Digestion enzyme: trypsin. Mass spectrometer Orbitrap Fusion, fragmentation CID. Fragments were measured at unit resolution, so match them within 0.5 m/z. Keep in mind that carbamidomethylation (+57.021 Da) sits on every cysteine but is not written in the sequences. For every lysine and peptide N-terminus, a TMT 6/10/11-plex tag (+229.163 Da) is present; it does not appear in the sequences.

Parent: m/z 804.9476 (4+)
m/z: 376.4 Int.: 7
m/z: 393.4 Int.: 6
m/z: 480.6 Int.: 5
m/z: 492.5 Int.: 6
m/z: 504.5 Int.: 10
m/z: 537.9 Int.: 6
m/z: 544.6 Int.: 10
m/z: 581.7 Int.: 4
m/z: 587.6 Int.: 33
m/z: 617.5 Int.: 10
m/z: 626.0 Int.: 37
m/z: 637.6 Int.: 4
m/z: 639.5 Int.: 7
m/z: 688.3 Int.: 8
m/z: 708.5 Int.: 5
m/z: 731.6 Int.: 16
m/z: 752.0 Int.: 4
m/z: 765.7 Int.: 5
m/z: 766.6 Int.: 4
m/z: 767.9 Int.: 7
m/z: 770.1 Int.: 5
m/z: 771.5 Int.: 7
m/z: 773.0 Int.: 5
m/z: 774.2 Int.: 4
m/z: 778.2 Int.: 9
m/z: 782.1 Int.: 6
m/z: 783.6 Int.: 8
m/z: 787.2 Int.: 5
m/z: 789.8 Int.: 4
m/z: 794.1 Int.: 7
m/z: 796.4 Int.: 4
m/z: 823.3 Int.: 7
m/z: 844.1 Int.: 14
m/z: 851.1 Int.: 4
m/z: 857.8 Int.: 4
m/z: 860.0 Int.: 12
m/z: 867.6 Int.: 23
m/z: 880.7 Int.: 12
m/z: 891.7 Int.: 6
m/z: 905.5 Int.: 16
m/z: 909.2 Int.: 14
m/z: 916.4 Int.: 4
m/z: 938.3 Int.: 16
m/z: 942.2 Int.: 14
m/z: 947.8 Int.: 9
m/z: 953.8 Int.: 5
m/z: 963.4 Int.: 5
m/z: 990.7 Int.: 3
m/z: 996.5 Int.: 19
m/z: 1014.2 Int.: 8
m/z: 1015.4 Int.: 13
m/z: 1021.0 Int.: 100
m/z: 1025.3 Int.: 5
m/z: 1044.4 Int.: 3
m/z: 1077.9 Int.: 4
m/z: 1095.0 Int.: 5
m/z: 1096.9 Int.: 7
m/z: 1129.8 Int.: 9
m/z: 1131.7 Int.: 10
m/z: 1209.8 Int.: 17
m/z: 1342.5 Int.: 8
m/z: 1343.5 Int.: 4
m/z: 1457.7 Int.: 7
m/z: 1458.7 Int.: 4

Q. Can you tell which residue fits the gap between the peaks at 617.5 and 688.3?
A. Here the gap is 70.8, a match for alanine (A) with its residue mass of 71.0.

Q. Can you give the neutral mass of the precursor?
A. With 1.00728 as the proton mass, (m/z − 1.00728) × 4 = 3215.761 Da.

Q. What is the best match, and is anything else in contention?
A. YVFCPETTDDEKKDLAIQK
Assignment confidence: 99%

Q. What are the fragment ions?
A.
* 376.4 = y1
* 393.4 = b1
* 492.5 = b2
* 504.5 = y2
* 587.6 = y9+++
* 617.5 = y3
* 626.0 = y10+++
* 637.6 = y7++
* 639.5 = b3
* 688.3 = y4
* 731.6 = y13+++
* 771.5 = a4
* 783.6 = y5-H2O
* 794.1 = b11++
* 844.1 = b15+++
* 867.6 = b16+++
* 880.7 = y9++
* 905.5 = b17+++
* 938.3 = y10++
* 1096.9 = y13++
* 1209.8 = y15++ or b8-H2O
* 1457.7 = b10
* 1458.7 = b10 isotope

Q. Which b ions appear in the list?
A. b1, b2, b3, b10, b11, b15, b16 and b17.

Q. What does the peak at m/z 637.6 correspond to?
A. Peak m/z 637.6 -> y7++: the last 7 residues (KDLAIQK), charge 2+.

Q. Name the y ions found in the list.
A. y1, y2, y3, y4, y7, y9, y10 and y13.